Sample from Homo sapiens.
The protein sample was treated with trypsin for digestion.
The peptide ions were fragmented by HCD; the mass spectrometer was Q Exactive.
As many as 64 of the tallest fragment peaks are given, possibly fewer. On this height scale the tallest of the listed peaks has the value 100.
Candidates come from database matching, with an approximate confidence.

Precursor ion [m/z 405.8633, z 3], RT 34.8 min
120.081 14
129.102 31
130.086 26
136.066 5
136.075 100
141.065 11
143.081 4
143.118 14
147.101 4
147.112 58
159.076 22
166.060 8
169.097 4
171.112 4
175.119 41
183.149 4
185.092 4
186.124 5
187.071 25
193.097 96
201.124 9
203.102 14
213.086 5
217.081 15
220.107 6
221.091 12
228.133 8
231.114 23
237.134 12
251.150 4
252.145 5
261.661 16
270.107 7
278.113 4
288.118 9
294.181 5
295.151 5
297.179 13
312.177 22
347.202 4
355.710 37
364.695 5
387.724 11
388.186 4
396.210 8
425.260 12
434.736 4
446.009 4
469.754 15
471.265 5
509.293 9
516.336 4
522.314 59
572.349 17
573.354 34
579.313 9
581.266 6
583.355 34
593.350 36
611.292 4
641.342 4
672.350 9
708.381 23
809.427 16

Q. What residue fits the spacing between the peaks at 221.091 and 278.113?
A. Gap: 57.022 | Match: glycine (G) | Residue mass: 57.021

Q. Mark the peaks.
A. 136.08: imm Y | 193.10: a2 | 522.31: y4 | 175.12: y1 | 593.35: y5 | 187.07: int. GE | 708.38: y6 | 159.08: int. GE-CO | 312.18: y2 | 261.66: y4++ | 809.43: y7 | 217.08: int. TD | 297.18: y5++ | 425.26: y3 | 221.09: b2 | 288.12: int. GET | 396.21: y7-H2O++ | 270.11: int. GET-H2O | 295.15: y2-NH3 | 251.15: int. IH | 169.10: int. AP | 278.11: b3

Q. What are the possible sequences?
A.
1) GYGETDAPIHR | 0.99

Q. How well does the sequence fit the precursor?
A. Since the calculated m/z is 405.8633, the error works out to +0.1 ppm.

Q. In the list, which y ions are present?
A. y1, y2, y3, y4, y5, y6 and y7.